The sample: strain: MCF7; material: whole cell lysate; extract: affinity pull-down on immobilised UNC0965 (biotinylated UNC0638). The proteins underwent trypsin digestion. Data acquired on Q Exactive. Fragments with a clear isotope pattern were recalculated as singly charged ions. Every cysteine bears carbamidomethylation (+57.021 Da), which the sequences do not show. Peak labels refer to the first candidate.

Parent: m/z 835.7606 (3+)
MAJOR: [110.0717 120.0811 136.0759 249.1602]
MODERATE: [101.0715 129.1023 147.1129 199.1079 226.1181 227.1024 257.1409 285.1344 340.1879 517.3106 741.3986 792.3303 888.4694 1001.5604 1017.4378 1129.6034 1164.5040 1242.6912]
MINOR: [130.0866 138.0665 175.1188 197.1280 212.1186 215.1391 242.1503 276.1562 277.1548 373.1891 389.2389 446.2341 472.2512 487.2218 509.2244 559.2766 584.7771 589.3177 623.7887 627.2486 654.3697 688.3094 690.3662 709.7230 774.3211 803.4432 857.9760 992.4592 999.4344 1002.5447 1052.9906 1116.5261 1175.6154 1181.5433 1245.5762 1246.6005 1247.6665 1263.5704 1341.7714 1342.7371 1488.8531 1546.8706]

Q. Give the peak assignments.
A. 175.1188 y1 +R, 517.3106 y4 +TQL, 654.3697 y5 +H, 741.3986 y6 +S, 888.4694 y7 +F, 1001.5604 y8 +L, 1129.6034 y9 +Q, 1242.6912 y10 +L, 1341.7714 y11 +V, 1488.8531 y12 +F, 285.1344 b2 +HF, 792.3303 b7, 1017.4378 b10 +PAG, 509.2244 b10++, 1164.5040 b11 +F, 1263.5704 b12 +V, 1175.6154 y21-H2O++, 627.2486 b6-H2O, 774.3211 b7-H2O, 999.4344 b10-H2O, 1245.5762 b12-H2O, 257.1409 a2, 226.1181 internal PAG, 242.1503 internal LQ, 373.1891 internal FPAG, 101.0715 immonium Q, 110.0717 immonium H, 120.0811 immonium F

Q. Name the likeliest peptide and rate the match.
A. HFTDGSFPAGFVLQLFSHTQLR
Reliability: 99%
Alternative assignments: none found